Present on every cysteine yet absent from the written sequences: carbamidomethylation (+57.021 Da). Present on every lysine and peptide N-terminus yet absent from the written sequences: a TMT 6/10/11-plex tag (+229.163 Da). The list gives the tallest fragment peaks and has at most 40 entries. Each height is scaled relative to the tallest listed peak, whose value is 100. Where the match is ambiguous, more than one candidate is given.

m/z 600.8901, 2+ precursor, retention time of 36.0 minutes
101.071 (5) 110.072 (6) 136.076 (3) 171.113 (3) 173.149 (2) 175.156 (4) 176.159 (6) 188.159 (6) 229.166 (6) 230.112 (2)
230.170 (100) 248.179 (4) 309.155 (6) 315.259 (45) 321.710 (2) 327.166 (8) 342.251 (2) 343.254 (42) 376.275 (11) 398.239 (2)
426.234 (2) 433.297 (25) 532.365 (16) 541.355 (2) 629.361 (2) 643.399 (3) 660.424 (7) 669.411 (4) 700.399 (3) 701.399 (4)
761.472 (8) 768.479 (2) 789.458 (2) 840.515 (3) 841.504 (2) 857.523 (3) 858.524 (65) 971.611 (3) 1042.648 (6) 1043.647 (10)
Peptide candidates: {"IPTQVGK": 0.99}
Modifications: only the fixed ones | Elemental formula: C49[13C]8H99N11[15N]2O14 | Calculated monoisotopic mass: 1199.7644 Da | Intensity explained: 82% | Protein match: Rab11 family-interacting protein 1 (RAB11FIP1, Q6WKZ4) | Location: 1272-1278 | Protein's organism: Homo sapiens | Order not fixed by the main ion series: none
Fragment ions: 376.275 -> y1 | 433.297 -> y2 | 532.365 -> y3 | 660.424 -> y4 | 761.472 -> y5 | 858.524 -> y6 | 343.254 -> b1 | 541.355 -> b3 | 669.411 -> b4 | 768.479 -> b5 | 643.399 -> y4-NH3 | 840.515 -> y6-H2O | 841.504 -> y6-NH3 | 315.259 -> a1 | 230.112 -> TQ internal | 309.155 -> PTQ-H2O internal | 327.166 -> PTQ internal | 426.234 -> PTQV internal | 101.071 -> Imm-Q | 230.170 -> whole tag

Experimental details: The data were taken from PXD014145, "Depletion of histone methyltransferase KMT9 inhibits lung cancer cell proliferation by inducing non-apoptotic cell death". This sample is of Homo sapiens origin. Experimental condition: strain: A549; material: cells; time: 3 days after transfection; medium: DMEM with 10% fetal calf serum; mixed conditions: siControl and siKMT9alpha knock-down, 4 replicates each. The peptides result from digestion with trypsin. Setup: Q Exactive, HCD.